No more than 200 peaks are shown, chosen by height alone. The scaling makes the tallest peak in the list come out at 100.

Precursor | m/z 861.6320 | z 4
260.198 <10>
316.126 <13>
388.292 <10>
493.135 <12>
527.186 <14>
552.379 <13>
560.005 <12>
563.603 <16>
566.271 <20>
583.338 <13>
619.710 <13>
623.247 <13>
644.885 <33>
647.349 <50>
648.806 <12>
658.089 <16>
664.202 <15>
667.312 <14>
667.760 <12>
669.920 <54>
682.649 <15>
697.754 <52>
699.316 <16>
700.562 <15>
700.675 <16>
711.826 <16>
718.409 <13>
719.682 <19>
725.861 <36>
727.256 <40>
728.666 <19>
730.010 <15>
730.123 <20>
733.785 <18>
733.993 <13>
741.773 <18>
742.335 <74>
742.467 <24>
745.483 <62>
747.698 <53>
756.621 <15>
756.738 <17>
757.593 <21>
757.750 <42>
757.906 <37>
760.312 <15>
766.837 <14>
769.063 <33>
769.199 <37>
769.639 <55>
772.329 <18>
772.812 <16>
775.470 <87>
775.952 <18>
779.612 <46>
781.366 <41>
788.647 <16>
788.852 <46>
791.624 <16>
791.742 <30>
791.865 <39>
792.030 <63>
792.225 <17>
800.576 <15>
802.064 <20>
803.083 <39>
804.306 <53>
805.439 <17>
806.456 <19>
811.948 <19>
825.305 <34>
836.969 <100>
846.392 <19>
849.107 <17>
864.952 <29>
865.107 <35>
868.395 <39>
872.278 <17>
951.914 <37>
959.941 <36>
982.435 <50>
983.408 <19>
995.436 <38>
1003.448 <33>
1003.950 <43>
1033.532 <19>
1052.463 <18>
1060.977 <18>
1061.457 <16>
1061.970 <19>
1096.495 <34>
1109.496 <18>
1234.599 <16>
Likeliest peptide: GGGSGIHTNSNNNNNSNNNNNNSNNNSNTDKIK
How sure: high
Mods: none
Calculated mass: 3442.4827 Da
Precursor error: +4.7 ppm
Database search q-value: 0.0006
Precursor neutral mass: 3442.499 Da
Explained peaks: y2+ (260.198), b5+ (316.126), y3+ (388.292), b7+ (566.271), b8+ (667.312), y6+ (718.409), b9+ (781.366), y7+ (805.439), b10+ (868.395), y17++ (959.941), b11+ (982.435), y18++ (1003.448), y18++ isotope (1003.950), y9+ (1033.532), b12+ (1096.495), y11+ (1234.599)

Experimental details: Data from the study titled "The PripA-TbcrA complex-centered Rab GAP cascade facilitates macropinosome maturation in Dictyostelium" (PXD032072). Biological source: Dictyostelium discoideum. Anti-GFP immunoprecipitation from cell lysates, SDS-PAGE, lane cut into three slices, in-gel trypsin digestion; Easy-nLC1000 C18 120 min gradient, Q Exactive top-15 DDA HCD. The proteins underwent trypsin digestion. Instrument and fragmentation method: Q Exactive, HCD.